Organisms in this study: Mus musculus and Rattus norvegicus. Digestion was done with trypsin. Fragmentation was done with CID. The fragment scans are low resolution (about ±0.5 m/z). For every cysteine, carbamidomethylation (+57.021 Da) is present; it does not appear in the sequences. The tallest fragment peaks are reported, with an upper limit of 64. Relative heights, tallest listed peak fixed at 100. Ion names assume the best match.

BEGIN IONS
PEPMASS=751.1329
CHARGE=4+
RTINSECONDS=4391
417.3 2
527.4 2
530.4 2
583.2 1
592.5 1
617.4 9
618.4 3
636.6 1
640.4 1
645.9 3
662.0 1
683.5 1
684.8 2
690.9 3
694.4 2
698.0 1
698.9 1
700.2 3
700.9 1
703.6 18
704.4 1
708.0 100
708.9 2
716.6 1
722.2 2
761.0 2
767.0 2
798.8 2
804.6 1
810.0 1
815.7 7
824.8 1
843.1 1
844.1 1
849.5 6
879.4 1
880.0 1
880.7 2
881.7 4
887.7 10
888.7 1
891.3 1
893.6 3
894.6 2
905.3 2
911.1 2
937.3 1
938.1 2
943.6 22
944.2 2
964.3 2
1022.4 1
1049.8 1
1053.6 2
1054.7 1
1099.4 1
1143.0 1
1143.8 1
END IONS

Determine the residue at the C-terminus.
Arginine (R).

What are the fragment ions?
{"417.3": "y3", "530.4": "y4", "617.4": "y5", "893.6": "y7", "815.7": "y20³⁺", "849.5": "y21³⁺", "911.1": "y23³⁺", "700.2": "b7-H2O", "943.6": "y24³⁺ or b25³⁺", "618.4": "y5+i", "894.6": "y7+i"}

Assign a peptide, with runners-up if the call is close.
{"SSPANTCSPEVIHLKDIVCYLSLLER": "99%"}